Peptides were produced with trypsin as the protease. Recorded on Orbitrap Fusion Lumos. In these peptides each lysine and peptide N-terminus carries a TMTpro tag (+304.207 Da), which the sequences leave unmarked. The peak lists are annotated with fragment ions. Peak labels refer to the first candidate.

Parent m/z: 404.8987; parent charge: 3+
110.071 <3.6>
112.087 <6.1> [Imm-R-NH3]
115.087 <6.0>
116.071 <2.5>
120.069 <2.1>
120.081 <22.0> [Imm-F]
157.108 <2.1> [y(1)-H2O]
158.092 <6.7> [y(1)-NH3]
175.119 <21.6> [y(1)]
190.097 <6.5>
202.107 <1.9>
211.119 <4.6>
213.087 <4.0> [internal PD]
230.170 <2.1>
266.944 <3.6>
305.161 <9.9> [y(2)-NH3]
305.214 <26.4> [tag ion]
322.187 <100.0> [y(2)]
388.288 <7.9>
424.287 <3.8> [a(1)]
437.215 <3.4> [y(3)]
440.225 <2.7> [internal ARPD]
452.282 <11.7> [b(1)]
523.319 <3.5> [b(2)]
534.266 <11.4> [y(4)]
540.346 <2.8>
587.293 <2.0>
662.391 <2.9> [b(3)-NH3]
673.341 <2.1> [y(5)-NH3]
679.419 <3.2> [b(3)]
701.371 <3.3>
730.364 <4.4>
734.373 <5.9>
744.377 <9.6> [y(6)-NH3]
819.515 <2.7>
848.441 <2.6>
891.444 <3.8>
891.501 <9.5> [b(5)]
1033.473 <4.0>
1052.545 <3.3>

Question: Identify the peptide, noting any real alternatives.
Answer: {"FARPDFR": 0.99}

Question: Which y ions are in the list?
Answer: y1, y2, y3 and y4.